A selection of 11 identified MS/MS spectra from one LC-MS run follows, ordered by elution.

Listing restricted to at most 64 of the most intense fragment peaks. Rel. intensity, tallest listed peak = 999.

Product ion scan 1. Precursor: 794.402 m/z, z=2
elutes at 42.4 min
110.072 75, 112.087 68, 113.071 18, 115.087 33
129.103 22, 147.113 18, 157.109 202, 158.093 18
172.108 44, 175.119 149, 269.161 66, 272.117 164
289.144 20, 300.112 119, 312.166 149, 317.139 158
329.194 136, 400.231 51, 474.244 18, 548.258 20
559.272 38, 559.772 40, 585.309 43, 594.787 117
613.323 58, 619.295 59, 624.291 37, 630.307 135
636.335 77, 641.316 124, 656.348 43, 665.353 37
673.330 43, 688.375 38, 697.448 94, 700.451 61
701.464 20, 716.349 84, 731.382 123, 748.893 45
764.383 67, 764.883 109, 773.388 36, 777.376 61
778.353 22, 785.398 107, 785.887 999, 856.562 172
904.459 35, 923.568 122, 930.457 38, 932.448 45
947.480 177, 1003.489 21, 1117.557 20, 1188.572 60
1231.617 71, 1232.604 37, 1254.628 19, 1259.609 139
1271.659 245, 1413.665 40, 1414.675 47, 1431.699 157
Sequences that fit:
#1 RC(+57.02)PGGLPGHAGGAAPGR (prob. 99%)
Modifications: carbamidomethylation on C2 | Calculated mass: 1586.7848 Da | Intensity explained: 74% | Bonds covered: 9 of 16 | Source protein: Tumor suppressor ARF (CDKN2A, Q8N726) | Residues whose order the peaks leave open: P3-L6, P7-H9, P15-G16
Peak assignments:
175.12,y1
329.19,y3
400.23,y4
585.31,y7
656.35,y8
947.48,y11
474.24,y11++
1271.66,y15
636.34,y15++
1431.70,y16
716.35,y16++
317.14,b2
641.32,b6
932.45,b9
1003.49,b10
559.27,b12++
1188.57,b13
594.79,b13++
1259.61,b14
630.31,b14++
1413.67,b16
157.11,y1-H2O
158.09,y1-NH3
312.17,y3-NH3
930.46,y11-NH3
1254.63,y15-NH3
1414.68,y16-NH3
300.11,b2-NH3
624.29,b6-NH3
777.38,b8-H2O
289.14,a2
613.32,a6
904.46,a9
1231.62,a14
785.40,p-H2O++
785.89,p-NH3++
110.07,imm(H)
112.09,imm(R-NH3)
559.77,b12++ isotope

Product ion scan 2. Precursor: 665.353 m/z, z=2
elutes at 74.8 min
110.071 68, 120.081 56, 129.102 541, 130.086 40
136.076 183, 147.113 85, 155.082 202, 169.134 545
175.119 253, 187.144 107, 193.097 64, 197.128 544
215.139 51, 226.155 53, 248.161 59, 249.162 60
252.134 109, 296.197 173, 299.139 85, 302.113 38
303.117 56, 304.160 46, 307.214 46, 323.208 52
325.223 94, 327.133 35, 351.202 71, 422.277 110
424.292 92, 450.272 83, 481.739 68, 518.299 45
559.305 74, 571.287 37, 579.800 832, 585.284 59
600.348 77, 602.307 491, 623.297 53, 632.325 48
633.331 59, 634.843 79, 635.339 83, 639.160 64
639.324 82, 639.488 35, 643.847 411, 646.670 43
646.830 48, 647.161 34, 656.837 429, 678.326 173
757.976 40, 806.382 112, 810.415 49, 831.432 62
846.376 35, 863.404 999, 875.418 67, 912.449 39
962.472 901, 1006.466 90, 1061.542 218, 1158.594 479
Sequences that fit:
#1 (+43.01)-KPVVGQC(+57.02)TIER (prob. 99%)
Modifications: carbamylation on the N-terminus and carbamidomethylation on C7 | Calculated mass: 1328.6871 Da | Intensity explained: 60% | Bonds covered: 8 of 10 | Source protein: Myoferlin (MYOF, Q9NZM1) | Residues whose order the peaks leave open: C7-I9
Peak assignments:
175.12,y1
304.16,y2
678.33,y5
806.38,y6
863.40,y7
962.47,y8
481.74,y8++
1061.54,y9
1158.59,y10
579.80,y10++
846.38,y7-NH3
571.29,y10-NH3++
252.13,b2-NH3
351.20,b3-NH3
450.27,b4-NH3
656.84,p-NH3++
169.13,int PV-CO
187.14,int TI-CO
197.13,int PV
215.14,int TI
296.20,int PVV

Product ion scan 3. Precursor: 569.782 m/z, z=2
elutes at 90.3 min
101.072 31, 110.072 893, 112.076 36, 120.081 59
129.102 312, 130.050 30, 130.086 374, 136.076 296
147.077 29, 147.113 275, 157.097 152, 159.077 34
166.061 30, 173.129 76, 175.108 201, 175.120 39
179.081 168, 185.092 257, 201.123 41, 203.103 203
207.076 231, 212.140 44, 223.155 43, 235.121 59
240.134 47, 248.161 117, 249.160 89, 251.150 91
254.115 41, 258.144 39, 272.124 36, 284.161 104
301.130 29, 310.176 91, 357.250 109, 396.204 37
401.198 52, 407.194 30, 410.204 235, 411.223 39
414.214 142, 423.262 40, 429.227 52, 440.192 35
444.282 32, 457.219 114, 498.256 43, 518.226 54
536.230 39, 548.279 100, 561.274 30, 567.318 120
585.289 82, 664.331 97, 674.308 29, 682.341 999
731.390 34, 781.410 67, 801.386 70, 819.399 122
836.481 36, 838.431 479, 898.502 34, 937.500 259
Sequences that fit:
#1 (+43.01)-YLHPSSYTK (prob. 99%)
Modifications: carbamylation on the N-terminus | Calculated mass: 1137.5455 Da | Intensity explained: 64% | Bonds covered: 8 of 8 | Source protein: Cullin-2 (CUL2, Q13617) | Residues whose order the peaks leave open: none
Peak assignments:
147.11,y1
248.16,y2
411.22,y3
498.26,y4
585.29,y5
682.34,y6
819.40,y7
410.20,y7++
207.08,b1
457.22,b3
129.10,y1-H2O
130.09,y1-NH3
664.33,y6-H2O
801.39,y7-H2O
401.20,y7-H2O++
179.08,a1
429.23,a3
157.10,int PS-CO
185.09,int PS
223.16,int LH-CO
235.12,int HP
251.15,int LH
254.12,int PSS-H2O
272.12,int PSS
110.07,imm(H)
136.08,imm(Y)

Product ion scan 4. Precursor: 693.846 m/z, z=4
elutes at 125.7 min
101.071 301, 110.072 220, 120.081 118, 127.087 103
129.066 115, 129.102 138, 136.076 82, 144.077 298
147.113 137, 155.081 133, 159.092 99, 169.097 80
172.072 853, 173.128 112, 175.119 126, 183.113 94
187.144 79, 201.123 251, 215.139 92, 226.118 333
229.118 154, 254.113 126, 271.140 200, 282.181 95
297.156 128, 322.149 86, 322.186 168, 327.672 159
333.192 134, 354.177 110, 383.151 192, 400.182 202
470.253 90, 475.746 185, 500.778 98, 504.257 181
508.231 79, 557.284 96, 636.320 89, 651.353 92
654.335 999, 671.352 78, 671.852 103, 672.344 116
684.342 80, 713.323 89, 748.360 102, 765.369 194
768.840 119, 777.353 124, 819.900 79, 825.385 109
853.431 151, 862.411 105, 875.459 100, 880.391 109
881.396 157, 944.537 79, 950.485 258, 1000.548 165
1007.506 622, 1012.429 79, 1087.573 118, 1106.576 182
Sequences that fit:
#1 (+43.01)-QVEVTVHKGDEC(+57.02)QLVGPAQPSHWK (prob. 99%)
Modifications: carbamylation on the N-terminus and carbamidomethylation on C12 | Calculated mass: 2771.3449 Da | Intensity explained: 75% | Bonds covered: 14 of 23 | Source protein: Plectin (PLEC, Q15149) | Residues whose order the peaks leave open: V4-C12, A18-Q19
Peak assignments:
147.11,y1
333.19,y2
470.25,y3
557.28,y4
654.34,y5
327.67,y5++
853.43,y7
950.49,y8
475.75,y8++
1007.51,y9
504.26,y9++
1106.58,y10
172.07,b1
271.14,b2
400.18,b3
713.32,b12++
777.35,b13++
129.10,y1-H2O
636.32,y5-H2O
765.37,y6-NH3
254.11,b2-NH3
768.84,b13-NH3++
825.39,b14-NH3++
144.08,a1
127.09,int GP-CO
155.08,int GP
169.10,int PA
173.13,int VT-CO
183.11,int VT-H2O
201.12,int VT
226.12,int QP
229.12,int VE
297.16,int PAQ
322.15,int PSH
354.18,int GPAQ
508.23,int PSHW
101.07,imm(Q)
110.07,imm(H)
159.09,imm(W)

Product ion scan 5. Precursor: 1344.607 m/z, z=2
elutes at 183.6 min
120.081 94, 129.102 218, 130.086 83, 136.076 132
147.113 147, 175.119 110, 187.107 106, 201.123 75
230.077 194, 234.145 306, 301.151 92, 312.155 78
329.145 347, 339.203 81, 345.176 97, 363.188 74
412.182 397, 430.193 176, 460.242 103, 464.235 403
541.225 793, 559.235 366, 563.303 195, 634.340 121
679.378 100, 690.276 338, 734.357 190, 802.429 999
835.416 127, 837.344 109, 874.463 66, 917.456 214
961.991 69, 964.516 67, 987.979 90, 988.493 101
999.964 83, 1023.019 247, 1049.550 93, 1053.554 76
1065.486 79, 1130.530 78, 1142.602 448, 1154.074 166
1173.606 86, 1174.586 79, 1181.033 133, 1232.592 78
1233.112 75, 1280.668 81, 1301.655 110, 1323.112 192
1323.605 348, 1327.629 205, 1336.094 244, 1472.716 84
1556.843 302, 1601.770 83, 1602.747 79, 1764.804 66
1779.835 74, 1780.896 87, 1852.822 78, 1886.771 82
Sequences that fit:
#1 (+43.01)-GEVTEMFSYEESNPKDPAAVTESK (prob. 99%)
Modifications: carbamylation on the N-terminus | Calculated mass: 2687.1909 Da | Intensity explained: 64% | Bonds covered: 17 of 23 | Source protein: Signal peptide peptidase (HM13, Q8TCT9) | Residues whose order the peaks leave open: G1-E2, S8-Y9, E11-N13, P14-K15, P17-A18
Peak assignments:
147.11,y1
234.15,y2
363.19,y3
464.24,y4
563.30,y5
634.34,y6
802.43,y8
917.46,y9
1142.60,y11
1472.72,y14
1601.77,y15
999.96,y18++
1065.49,y19++
230.08,b2
329.15,b3
430.19,b4
559.24,b5
690.28,b6
837.34,b7
1886.77,b16
129.10,y1-H2O
130.09,y1-NH3
345.18,y3-H2O
412.18,b4-H2O
541.23,b5-H2O
301.15,a3
1336.09,p-NH3++
201.12,int VT
339.20,int PAAV
120.08,imm(F)
136.08,imm(Y)

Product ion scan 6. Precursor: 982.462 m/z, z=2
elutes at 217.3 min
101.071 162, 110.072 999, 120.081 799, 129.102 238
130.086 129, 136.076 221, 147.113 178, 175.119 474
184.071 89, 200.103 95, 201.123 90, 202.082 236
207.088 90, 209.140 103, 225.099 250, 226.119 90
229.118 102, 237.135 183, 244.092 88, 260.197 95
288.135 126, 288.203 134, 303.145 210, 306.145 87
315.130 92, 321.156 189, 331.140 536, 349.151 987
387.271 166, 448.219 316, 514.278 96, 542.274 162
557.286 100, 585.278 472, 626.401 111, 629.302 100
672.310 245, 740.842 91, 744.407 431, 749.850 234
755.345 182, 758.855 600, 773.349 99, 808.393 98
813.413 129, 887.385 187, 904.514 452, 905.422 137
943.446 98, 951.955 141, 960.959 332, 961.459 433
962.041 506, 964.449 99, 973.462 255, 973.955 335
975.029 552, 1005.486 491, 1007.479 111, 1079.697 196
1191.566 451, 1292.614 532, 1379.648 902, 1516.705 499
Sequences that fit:
#1 (+43.01)-GTFVHSTWTC(+57.02)PMEVLR (prob. 99%)
Modifications: carbamylation on the N-terminus and carbamidomethylation on C10 | Calculated mass: 1962.9080 Da | Intensity explained: 67% | Bonds covered: 11 of 15 | Source protein: Guanine deaminase (GDA, Q9Y2T3) | Residues whose order the peaks leave open: G1-T2, T9-C10, P11-E13
Peak assignments:
175.12,y1
288.20,y2
387.27,y3
744.41,y6
1005.49,y8
1191.57,y9
1292.61,y10
1379.65,y11
1516.71,y12
758.86,y12++
808.39,y13++
202.08,b2
349.15,b3
448.22,b4
585.28,b5
672.31,b6
749.85,y12-H2O++
184.07,b2-H2O
331.14,b3-H2O
755.35,b7-H2O
321.16,a3
557.29,a5
973.46,p-H2O++
973.96,p-NH3++
201.12,int EV-CO
207.09,int HS-H2O
209.14,int VH-CO
225.10,int HS
229.12,int EV
237.14,int VH
288.14,int TW
110.07,imm(H)
120.08,imm(F)

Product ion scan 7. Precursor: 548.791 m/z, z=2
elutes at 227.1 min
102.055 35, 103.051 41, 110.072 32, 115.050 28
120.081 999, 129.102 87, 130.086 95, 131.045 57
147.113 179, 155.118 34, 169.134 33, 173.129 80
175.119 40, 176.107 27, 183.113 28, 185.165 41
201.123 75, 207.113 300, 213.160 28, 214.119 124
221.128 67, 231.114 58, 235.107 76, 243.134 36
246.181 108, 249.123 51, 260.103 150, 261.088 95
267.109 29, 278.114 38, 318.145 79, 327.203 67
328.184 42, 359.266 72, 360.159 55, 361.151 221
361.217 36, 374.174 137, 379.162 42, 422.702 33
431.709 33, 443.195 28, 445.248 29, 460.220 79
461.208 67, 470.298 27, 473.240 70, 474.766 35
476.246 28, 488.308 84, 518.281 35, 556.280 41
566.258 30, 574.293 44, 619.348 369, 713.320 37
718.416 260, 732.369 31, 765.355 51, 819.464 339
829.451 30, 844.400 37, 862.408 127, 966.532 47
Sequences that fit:
#1 (+43.01)-SFTVMELVK (prob. 99%)
Modifications: carbamylation on the N-terminus | Calculated mass: 1095.5634 Da | Intensity explained: 73% | Bonds covered: 8 of 8 | Source protein: Endoribonuclease LACTB2 (LACTB2, Q53H82) | Residues whose order the peaks leave open: none
Peak assignments:
147.11,y1
246.18,y2
359.27,y3
488.31,y4
619.35,y5
718.42,y6
819.46,y7
966.53,y8
131.05,b1
278.11,b2
379.16,b3
129.10,y1-H2O
130.09,y1-NH3
470.30,y4-H2O
474.77,y8-H2O++
260.10,b2-H2O
361.15,b3-H2O
460.22,b4-H2O
103.05,a1
173.13,int TV-CO
183.11,int TV-H2O
185.17,int LV-CO
201.12,int TV
213.16,int LV
221.13,int FT-CO
231.11,int VM
243.13,int EL
249.12,int FT
261.09,int ME
360.16,int VME
374.17,int MEL
461.21,int TVME
473.24,int VMEL
102.06,imm(E)
120.08,imm(F)

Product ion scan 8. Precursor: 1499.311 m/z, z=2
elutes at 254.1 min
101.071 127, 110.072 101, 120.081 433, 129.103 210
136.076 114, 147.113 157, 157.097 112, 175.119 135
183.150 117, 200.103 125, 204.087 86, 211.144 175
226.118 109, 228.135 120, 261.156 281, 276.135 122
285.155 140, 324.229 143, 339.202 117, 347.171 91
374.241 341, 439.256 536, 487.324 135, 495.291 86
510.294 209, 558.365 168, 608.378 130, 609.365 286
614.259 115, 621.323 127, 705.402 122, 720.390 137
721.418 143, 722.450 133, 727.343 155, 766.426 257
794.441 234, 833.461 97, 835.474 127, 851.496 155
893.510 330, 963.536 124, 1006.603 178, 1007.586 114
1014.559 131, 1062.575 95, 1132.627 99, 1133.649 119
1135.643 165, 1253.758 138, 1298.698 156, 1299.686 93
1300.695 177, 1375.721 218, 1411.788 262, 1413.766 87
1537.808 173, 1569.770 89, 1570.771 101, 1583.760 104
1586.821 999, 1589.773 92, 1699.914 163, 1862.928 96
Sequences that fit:
#1 GVQPLLDAVLEYLPNPSEVQNYAILNK (prob. 99%)
Modifications: none | Calculated mass: 2996.5859 Da | Intensity explained: 65% | Bonds covered: 19 of 26 | Source protein: Elongation factor G, mitochondrial (GFM1, Q96RP9) | Residues whose order the peaks leave open: G1-V2, P4-L5, D7-A8, P14-N15, P16-V19
Peak assignments:
147.11,y1
261.16,y2
374.24,y3
487.32,y4
558.37,y5
721.42,y6
835.47,y7
963.54,y8
1375.72,y12
1586.82,y14
1699.91,y15
157.10,b2
285.16,b3
495.29,b5
608.38,b6
794.44,b8
893.51,b9
1006.60,b10
1135.64,b11
1298.70,b12
1411.79,b13
1299.69,y23-H2O++
705.40,b7-H2O
129.10,a2
183.15,int PL-CO
211.14,int PL
226.12,int QP
228.14,int VQ
324.23,int PLL
339.20,int QPL
439.26,int PLLD
510.29,int PLLDA
609.37,int PLLDAV
101.07,imm(Q)
136.08,imm(Y)

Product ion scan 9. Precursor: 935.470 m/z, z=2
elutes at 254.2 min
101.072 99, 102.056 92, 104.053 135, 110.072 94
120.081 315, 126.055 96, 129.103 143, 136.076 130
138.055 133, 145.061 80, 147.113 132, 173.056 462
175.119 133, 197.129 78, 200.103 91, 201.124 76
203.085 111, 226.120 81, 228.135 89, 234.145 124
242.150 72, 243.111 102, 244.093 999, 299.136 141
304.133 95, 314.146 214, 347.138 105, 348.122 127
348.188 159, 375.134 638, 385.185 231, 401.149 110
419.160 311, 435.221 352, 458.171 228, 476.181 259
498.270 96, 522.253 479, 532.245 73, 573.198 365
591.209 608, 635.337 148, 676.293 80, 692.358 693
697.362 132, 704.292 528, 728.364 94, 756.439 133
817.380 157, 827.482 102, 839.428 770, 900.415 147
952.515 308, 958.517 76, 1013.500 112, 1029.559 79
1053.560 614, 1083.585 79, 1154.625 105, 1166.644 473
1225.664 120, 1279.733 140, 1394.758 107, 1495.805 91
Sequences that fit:
#1 (+43.01)-EAMTDIITLFGLSSNSK (prob. 99%)
Modifications: carbamylation on the N-terminus | Calculated mass: 1868.9190 Da | Intensity explained: 78% | Bonds covered: 16 of 16 | Source protein: Carnitine O-palmitoyltransferase 1, liver isoform (CPT1A, P50416) | Residues whose order the peaks leave open: none
Peak assignments:
147.11,y1
234.15,y2
348.19,y3
435.22,y4
522.25,y5
635.34,y6
692.36,y7
839.43,y8
952.52,y9
1053.56,y10
1166.64,y11
1279.73,y12
1394.76,y13
1495.81,y14
173.06,b1
244.09,b2
375.13,b3
476.18,b4
591.21,b5
704.29,b6
817.38,b7
129.10,y1-H2O
458.17,b4-H2O
573.20,b5-H2O
900.42,b8-H2O
1013.50,b9-H2O
145.06,a1
347.14,a3
201.12,int LS
203.09,int AM
304.13,int AMT
348.12,int MTD
419.16,int AMTD
102.06,imm(E)
104.05,imm(M)
120.08,imm(F)

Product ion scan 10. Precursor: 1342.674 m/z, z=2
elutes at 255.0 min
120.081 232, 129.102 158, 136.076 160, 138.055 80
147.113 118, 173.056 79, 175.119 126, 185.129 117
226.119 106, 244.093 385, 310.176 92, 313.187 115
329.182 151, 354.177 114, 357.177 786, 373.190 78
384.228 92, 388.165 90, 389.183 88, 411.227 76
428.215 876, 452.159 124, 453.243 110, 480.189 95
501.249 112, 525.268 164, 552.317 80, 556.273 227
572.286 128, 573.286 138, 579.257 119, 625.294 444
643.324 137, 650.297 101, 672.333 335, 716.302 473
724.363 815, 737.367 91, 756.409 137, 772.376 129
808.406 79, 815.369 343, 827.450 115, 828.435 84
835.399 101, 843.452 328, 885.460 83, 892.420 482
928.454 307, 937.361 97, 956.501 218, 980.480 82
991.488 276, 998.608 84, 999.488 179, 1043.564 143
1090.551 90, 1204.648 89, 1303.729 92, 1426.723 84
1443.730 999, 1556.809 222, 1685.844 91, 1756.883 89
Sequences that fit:
#1 (+43.01)-EALAQC(+57.02)VLAEIPQQVVGYFNTYK (prob. 99%)
Modifications: carbamylation on the N-terminus and carbamidomethylation on C6 | Calculated mass: 2683.3316 Da | Intensity explained: 66% | Bonds covered: 20 of 22 | Source protein: Copine-3 (CPNE3, O75131) | Residues whose order the peaks leave open: P12-Q14
Peak assignments:
147.11,y1
310.18,y2
411.23,y3
525.27,y4
672.33,y5
835.40,y6
892.42,y7
991.49,y8
1090.55,y9
1443.73,y12
1556.81,y13
1685.84,y14
1756.88,y15
173.06,b1
244.09,b2
357.18,b3
428.22,b4
556.27,b5
716.30,b6
815.37,b7
928.45,b8
999.49,b9
129.10,y1-H2O
329.18,a3
185.13,int AL
226.12,int PQ
313.19,int LAQ
354.18,int PQQ
373.19,int C(+57.02)VL
388.17,int QC(+57.02)V
453.24,int PQQV
501.25,int QC(+57.02)VL
552.32,int PQQVV
120.08,imm(F)
136.08,imm(Y)

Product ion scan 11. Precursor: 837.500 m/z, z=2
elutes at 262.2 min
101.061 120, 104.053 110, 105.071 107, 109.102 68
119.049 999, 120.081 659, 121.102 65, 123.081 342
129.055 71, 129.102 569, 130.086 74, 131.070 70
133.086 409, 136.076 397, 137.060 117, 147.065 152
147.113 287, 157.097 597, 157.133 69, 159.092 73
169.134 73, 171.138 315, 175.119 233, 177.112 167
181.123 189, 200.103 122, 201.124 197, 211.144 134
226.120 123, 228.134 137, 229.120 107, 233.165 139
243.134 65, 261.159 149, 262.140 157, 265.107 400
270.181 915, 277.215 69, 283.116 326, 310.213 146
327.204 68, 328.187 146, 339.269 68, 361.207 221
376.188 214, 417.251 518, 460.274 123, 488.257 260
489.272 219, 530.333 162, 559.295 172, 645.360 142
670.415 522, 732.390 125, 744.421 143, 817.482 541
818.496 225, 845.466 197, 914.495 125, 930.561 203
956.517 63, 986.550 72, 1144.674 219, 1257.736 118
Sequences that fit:
#1 (+43.01)-ILFLDVLFPLVVDK (prob. 99%)
Modifications: carbamylation on the N-terminus | Calculated mass: 1672.9804 Da | Intensity explained: 53% | Bonds covered: 12 of 13 | Source protein: UDP-glucose:glycoprotein glucosyltransferase 1 (UGGT1, Q9NYU2) | Residues whose order the peaks leave open: P9-L10
Peak assignments:
147.11,y1
262.14,y2
361.21,y3
460.27,y4
670.42,y6
817.48,y7
930.56,y8
1144.67,y10
1257.74,y11
157.10,b1
270.18,b2
417.25,b3
530.33,b4
645.36,b5
744.42,b6
130.09,y1-NH3
129.10,a1
201.12,int LD-CO
211.14,int PL
229.12,int LD
233.17,int LF-CO
261.16,int LF
310.21,int PLV
328.19,int LDV
376.19,int FLD
489.27,int LFLD
120.08,imm(F)

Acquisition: organism=Homo sapiens. Sample details: material: cell line; strain: SNU119. Digestion enzyme: trypsin. The peptide ions were fragmented by HCD.